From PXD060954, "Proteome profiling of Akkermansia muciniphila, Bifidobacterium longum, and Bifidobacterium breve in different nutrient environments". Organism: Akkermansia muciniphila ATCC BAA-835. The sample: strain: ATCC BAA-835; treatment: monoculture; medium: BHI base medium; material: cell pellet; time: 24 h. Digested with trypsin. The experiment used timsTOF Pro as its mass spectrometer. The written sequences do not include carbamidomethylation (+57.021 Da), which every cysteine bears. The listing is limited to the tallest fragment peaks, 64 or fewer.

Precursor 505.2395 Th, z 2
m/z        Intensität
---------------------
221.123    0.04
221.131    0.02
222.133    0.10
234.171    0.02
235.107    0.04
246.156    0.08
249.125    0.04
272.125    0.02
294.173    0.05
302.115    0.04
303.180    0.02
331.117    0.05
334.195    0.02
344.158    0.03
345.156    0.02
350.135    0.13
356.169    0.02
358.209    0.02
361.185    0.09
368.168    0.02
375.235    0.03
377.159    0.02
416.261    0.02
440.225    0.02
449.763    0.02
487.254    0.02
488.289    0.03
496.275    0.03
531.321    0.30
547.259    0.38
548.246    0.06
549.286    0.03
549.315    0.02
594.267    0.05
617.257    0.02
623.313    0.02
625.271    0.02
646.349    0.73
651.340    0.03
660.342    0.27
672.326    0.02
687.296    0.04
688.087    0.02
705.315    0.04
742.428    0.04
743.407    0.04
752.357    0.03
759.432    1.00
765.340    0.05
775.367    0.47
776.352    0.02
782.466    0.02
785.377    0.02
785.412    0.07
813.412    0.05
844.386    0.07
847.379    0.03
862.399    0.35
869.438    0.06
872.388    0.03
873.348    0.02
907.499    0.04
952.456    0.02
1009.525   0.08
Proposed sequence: FSDLWDAR [high]
Mods: none
Formula: C46H64N12O14
Theoretical neutral mass: 1008.4665 Da
Error: -2.0 ppm
Backbone bonds with an ion: 6 of 7
Protein match: Pre-heme d1 synthase (Amuc_0791, B2UQ90)
Protein's organism: Akkermansia muciniphila
Precursor neutral mass: 1008.464 Da
Order not shown by the fragments: A7-R8
Fragment assignments: y2 = 246.156, y3 = 361.185, y4 = 547.259, y5 = 660.342, y6 = 775.367, y7 = 862.399, b2 = 235.107, b3 = 350.135, y3-NH3 = 344.158, y7-H2O = 844.386